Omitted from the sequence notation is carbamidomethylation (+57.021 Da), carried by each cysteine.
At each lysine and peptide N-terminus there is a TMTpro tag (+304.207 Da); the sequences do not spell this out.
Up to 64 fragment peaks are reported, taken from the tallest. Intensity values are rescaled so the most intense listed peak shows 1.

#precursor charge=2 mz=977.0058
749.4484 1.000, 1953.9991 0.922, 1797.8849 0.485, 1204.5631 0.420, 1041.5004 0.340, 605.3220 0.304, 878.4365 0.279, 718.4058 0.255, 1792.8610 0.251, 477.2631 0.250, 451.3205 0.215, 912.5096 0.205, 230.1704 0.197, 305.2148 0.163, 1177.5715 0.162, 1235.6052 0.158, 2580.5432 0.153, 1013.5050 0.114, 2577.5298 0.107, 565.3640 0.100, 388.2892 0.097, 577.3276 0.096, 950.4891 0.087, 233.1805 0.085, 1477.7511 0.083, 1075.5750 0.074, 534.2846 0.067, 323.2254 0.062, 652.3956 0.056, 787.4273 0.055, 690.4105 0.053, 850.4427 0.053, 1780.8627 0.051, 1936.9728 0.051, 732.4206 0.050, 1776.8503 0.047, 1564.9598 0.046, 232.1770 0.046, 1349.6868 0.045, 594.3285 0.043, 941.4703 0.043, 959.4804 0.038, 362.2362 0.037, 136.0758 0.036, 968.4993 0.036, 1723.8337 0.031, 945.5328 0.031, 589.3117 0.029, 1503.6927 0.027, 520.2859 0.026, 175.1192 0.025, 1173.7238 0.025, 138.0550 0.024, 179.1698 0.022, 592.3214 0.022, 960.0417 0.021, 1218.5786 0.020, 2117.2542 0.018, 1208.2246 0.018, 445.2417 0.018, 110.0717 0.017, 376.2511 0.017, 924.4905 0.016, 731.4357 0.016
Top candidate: GDGAICYYPSNK - confident, 99%
PTMs: only the fixed ones
Calculated monoisotopic mass: 1951.9959 Da
Protein match: Lymphocyte antigen 75 (LY75, A0A9F3W388)
Location: 1508-1519
Taxon: Python bivittatus
Stretches of unproven order: none
Fragment assignments: y1 at 451.3205, y2 at 565.3640, y3 at 652.3956, y4 at 749.4484, y5 at 912.5096, y6 at 1075.5750, y7 at 1235.6052, b1 at 362.2362, b2 at 477.2631, b3 at 534.2846, b4 at 605.3220, b5 at 718.4058, b6 at 878.4365, b7 at 1041.5004, b8 at 1204.5631, y4-H2O at 731.4357, y4-NH3 at 732.4206, y7-NH3 at 1218.5786, a4 at 577.3276, a5 at 690.4105, a6 at 850.4427, a7 at 1013.5050, precursor-NH3^2+ at 968.4993, Y immonium at 136.0758, intact tag at 305.2148

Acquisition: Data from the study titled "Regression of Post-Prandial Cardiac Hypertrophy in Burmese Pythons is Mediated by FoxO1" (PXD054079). The biological material was derived from Python bivittatus. Conditions of this sample: material: heart ventricle tissue; mixed: pooled feeding timepoints (TMT multiplex). Proteolytic enzyme: trypsin. Run on Q Exactive HF-X. Charge deconvolution was applied to those fragments whose charge was readable.